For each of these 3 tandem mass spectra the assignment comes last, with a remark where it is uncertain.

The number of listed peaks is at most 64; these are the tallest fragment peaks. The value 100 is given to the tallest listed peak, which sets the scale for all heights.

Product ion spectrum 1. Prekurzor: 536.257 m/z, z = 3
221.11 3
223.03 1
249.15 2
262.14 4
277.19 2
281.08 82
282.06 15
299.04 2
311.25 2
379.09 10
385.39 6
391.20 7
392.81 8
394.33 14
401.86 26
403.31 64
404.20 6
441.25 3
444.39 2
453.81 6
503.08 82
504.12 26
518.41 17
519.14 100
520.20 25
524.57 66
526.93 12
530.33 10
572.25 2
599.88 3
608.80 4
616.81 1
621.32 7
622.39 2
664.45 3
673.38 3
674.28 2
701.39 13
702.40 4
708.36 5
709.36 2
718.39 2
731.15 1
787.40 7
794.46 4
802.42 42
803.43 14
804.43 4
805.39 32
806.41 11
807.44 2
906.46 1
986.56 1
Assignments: y2 +SR = 262.14; y3 +E = 391.20; y5 +TE = 621.32; y6 +S = 708.36; y7 +P = 805.39; y7++ = 403.31; y8 +T = 906.46; y8++ = 453.81; y9++ +E = 518.41; b4 = 444.39; b6 +QE = 701.39; b7 +T = 802.42; b7++ = 401.86; b9 +PS = 986.56; b11++ +TE = 608.80; y7-H2O = 787.40; y7-H2O++ = 394.33; b7-H2O++ = 392.81; b8-H2O++ = 441.25; b11-H2O++ = 599.88; b12-H2O++ = 664.45; precursor-H2O+++ = 530.33; y5 13C = 622.39; b6 13C = 702.40; y6 13C = 709.36; b7 13C = 803.43; y7 13C = 806.41
Suggested sequence: KLDSQETPSTEESR
How sure: very strong, 99%
Lower-ranked matches: none in contention
PTMs: none; Elemental formula: C64H107N19O29; Stretches of unproven order: K1-S4, T10-E11, S13-R14

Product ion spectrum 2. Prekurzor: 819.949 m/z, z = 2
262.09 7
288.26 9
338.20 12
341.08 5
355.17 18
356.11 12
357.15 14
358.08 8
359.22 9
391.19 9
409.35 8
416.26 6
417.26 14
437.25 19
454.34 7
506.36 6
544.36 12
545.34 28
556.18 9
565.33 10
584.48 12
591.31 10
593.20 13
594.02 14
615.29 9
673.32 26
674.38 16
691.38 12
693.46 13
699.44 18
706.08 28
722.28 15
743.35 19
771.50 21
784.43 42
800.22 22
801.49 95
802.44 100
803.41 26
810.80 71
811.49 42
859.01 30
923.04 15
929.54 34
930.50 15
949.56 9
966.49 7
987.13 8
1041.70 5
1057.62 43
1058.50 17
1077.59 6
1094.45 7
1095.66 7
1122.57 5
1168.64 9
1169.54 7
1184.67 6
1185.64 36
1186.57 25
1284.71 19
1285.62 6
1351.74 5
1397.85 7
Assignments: y2 +LR = 288.26; y3 +Q(+0.98) = 417.26; y4 +Q = 545.34; y5 +Q = 673.32; y6 +Q = 801.49; y7 +Q = 929.54; y8 +Q = 1057.62; y9 +Q = 1185.64; y10 +V = 1284.71; y11 +L = 1397.85; y11++ = 699.44; b3 +QLL = 355.17; b4 +V = 454.34; b8 = 966.49; b11 +QQQ(+0.98) = 1351.74; y6-NH3 = 784.43; y9-NH3 = 1168.64; b3-NH3 = 338.20; b4-NH3 = 437.25; b5-NH3 = 565.33; b6-NH3 = 693.46; b8-NH3 = 949.56; b9-NH3 = 1077.59; precursor-H2O++ = 810.80; y7 13C = 930.50; y8 13C = 1058.50; y9-NH3 13C = 1169.54; y9 13C = 1186.57; y10 13C = 1285.62
Suggested sequence: QLLVQQQQQQQ(+0.98)LR
How sure: weak, 40%
Lower-ranked matches: QLLVQQQQQ(+0.98)QQLR [very weak, 35%]; QLLVQQQQQQ(+0.98)QLR [very weak, 25%]

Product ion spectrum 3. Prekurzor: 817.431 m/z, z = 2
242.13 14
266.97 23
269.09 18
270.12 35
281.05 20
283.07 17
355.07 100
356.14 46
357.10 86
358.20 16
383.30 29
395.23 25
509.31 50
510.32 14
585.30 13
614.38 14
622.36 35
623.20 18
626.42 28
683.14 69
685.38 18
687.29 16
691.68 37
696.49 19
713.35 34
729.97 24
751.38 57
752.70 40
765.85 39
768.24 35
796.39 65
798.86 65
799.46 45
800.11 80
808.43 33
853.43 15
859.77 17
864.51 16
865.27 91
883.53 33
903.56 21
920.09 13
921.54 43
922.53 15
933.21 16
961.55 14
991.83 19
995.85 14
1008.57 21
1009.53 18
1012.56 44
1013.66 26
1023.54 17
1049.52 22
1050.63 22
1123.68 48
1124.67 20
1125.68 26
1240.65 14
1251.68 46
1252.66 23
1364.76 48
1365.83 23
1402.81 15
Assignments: y3 +YGR = 395.23; y4 +N = 509.31; y5 +L = 622.36; y6 +E = 751.38; y7 +L = 864.51; y8 +G = 921.54; y9 +S = 1008.57; y10 +D = 1123.68; y11 +Q = 1251.68; y12 +I = 1364.76; y12++ = 683.14; b2 +(+57.02)-VL = 270.12; b3 +I = 383.30; b5 +QD = 626.42; b6 +S = 713.35; b8 +GL = 883.53; b9 +E = 1012.56; b10 +L = 1125.68; b12 +NY = 1402.81; y8-H2O = 903.56; b6-NH3 = 696.49; a2 = 242.13; a6 = 685.38; precursor-H2O++ = 808.43; y4 13C = 510.32; y5 13C = 623.20; y8 13C = 922.53; b9 13C = 1013.66; y10 13C = 1124.67; y11 13C = 1252.66; y12 13C = 1365.83
Suggested sequence: (+57.02)-VLIQDSGLELNYGR
How sure: weak, 60%
Lower-ranked matches: none in contention

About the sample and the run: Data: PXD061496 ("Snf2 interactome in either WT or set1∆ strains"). Derived from Saccharomyces cerevisiae. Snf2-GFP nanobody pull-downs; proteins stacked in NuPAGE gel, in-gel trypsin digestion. Proteins were subjected to digestion with trypsin. Spectra from Orbitrap Fusion. MS2 resolution: low (0.5 m/z tolerance).